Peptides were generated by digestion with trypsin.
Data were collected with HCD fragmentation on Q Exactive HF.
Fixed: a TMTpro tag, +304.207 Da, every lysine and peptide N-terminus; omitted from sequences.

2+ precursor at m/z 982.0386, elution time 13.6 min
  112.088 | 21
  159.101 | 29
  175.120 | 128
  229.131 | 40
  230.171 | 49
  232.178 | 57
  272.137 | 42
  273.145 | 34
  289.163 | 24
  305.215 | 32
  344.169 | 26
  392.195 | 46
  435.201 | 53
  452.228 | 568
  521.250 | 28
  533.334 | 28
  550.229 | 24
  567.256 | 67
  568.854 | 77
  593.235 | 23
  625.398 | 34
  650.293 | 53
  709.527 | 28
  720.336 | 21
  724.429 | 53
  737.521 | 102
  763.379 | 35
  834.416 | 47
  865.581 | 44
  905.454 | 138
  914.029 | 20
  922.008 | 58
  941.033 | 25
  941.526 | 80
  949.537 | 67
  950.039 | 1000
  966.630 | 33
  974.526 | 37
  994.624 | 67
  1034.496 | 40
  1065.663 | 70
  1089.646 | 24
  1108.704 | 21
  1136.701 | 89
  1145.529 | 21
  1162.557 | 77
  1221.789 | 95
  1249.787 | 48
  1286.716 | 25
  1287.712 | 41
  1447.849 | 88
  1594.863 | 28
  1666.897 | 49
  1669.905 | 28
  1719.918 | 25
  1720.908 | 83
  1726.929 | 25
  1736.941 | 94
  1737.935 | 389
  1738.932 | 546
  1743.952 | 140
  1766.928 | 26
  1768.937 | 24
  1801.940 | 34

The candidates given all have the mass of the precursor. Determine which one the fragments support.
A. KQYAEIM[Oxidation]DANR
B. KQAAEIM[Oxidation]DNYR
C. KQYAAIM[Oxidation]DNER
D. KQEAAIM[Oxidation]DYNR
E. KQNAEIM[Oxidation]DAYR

KQEAAIM[Oxidation]DYNR (D). b and y ions matched to peaks: 4 for A, 9 for B, 3 for C, 12 for D and 3 for E.

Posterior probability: 99%
Fragment assignments:
m/z 112.088: immonium R-NH3
m/z 175.120: y1
m/z 272.137: y2-NH3
m/z 289.163: y2
m/z 305.215: cleaved tag
m/z 435.201: y3-NH3
m/z 452.228: y3
m/z 550.229: y4-NH3
m/z 567.256: y4
m/z 568.854: b5 2+
m/z 625.398: b6 2+
m/z 650.293: y5-CH4SO
m/z 709.527: a1
m/z 737.521: b1
m/z 763.379: y6-CH4SO
m/z 834.416: y7-CH4SO
m/z 865.581: b2
m/z 905.454: y8-CH4SO
m/z 950.039: parent-CH4SO 2+
m/z 966.630: a3
m/z 994.624: b3
m/z 1034.496: y9-CH4SO
m/z 1065.663: b4
m/z 1108.704: a5
m/z 1136.701: b5
m/z 1162.557: y10-CH4SO
m/z 1221.789: a6
m/z 1249.787: b6
m/z 1447.849: b8-CH4SO